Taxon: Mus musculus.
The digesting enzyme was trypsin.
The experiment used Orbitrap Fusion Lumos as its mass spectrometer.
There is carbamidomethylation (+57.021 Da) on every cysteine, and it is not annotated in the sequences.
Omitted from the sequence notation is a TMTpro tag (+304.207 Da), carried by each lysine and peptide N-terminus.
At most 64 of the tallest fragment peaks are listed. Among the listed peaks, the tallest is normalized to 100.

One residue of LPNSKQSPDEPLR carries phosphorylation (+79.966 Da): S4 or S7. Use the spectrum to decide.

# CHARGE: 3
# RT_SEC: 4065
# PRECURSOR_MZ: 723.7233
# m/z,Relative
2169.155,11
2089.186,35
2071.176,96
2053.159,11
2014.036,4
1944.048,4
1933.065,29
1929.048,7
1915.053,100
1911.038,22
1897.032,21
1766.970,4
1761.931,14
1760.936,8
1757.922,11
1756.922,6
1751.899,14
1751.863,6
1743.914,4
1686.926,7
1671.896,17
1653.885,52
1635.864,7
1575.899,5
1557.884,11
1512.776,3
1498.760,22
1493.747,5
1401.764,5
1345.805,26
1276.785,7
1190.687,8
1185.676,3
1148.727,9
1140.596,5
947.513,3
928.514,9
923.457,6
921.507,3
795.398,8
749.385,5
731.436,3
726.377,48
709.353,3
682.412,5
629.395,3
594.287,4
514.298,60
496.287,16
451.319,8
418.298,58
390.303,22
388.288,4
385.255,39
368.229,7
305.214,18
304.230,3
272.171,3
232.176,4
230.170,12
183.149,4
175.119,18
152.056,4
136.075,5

Modified at S7: LPNSKQS(ph)PDEPLR. Ion evidence (b5 at 1148.727 and b6 at 1276.785) fits S7, not S4.

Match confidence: firm, 99%
Labelled peaks:
175.12  y1
305.21  tag ion
368.23  y3-NH3
385.26  y3
390.30  a1
418.30  b1
496.29  y4-H2O
514.30  y4
629.40  b3
709.35  y6-NH3
726.38  y6
731.44  int PNSK
795.40  y7-H3PO4
923.46  y8-H3PO4
1148.73  b5
1276.79  b6
1345.81  b7-H3PO4
1557.88  b9-H3PO4
1653.89  y12-H3PO4
1686.93  b10-H3PO4
1751.86  y12
2169.16  prec